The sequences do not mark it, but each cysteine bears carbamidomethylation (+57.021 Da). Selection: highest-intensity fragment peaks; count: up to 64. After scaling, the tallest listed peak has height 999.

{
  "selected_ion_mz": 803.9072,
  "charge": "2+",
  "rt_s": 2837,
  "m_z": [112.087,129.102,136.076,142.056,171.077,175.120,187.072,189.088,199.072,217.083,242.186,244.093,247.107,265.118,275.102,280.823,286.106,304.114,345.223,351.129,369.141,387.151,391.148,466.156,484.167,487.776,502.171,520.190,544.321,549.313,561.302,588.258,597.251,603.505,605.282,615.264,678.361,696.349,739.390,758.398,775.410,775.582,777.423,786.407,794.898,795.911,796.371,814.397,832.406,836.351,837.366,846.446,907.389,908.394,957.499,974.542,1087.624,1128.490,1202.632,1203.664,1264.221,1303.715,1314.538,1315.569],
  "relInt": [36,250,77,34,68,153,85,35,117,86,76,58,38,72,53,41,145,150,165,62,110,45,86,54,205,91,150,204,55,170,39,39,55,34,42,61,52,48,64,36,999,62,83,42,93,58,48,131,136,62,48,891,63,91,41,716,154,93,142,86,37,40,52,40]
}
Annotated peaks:
175.120,y1
345.223,y3
549.313,y5
678.361,y6
775.410,y7
846.446,y8
974.542,y9
487.776,y9++
1087.624,y10
544.321,y10++
1202.632,y11
1303.715,y12
739.390,y14++
217.083,b2
304.114,b3
520.190,b5
832.406,b8
957.499,y9-NH3
199.072,b2-H2O
286.106,b3-H2O
387.151,b4-H2O
502.171,b5-H2O
615.264,b6-H2O
814.397,b8-H2O
189.088,a2
794.898,precursor-H2O++
187.072,int. EG
242.186,int. IK
391.148,int. SSTD
112.087,imm R-NH3
Shortlist: {"ESSTDIKAPEGFAVR": 0.99}
Theoretical neutral mass: 1605.7999 Da | Precursor mass error: -0.0 ppm | Intensity explained: 70% | Cleavages seen: 12 of 14 | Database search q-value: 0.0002 | Protein match: Complement C1r subcomponent-like protein (C1RL, Q9NZP8) | Protein's organism: Homo sapiens | Specificity: one end was not made by the enzyme | Residues the ladder does not order: G11-F12, A13-V14

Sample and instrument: The analysed material came from Homo sapiens. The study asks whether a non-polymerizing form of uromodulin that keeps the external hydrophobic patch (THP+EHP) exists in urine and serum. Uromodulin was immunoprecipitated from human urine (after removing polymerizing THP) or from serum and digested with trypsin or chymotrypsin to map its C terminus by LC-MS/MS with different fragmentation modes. Sample details: material: urine; method: Orbitrap Exploris 480, FAIMS 3 compensation voltages, 180 min gradient. The proteins had been digested by trypsin. The technique used to fragment the peptides was HCD.